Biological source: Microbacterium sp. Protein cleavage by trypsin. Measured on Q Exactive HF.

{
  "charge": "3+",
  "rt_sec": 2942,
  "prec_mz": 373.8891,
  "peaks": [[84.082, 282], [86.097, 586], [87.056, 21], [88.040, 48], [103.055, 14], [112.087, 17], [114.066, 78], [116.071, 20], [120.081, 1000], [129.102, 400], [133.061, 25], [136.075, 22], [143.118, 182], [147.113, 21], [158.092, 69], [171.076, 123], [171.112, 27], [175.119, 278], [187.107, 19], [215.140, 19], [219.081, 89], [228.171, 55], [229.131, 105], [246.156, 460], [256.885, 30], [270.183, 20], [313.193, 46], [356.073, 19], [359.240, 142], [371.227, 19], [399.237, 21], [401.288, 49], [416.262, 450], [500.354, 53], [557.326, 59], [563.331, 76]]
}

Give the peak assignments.
84.082 imm(K-NH3)
86.097 imm(L/I)
88.040 imm(D)
112.087 imm(R-NH3)
120.081 imm(F)
143.118 GI-CO internal
158.092 y1-NH3
171.112 GI internal
175.119 y1
215.140 IT internal
228.171 b2
229.131 y2-NH3
246.156 y2
359.240 y3
399.237 y4-NH3
416.262 y4
557.326 b5
563.331 y5

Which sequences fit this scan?
VKITDFGIAR
Confidence in the match: 0.98

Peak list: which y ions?
y1, y2, y3, y4 and y5.

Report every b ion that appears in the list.
b2 and b5.

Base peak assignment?
The peak at m/z 120.081 is the ion imm(F), which here means the immonium ion of phenylalanine.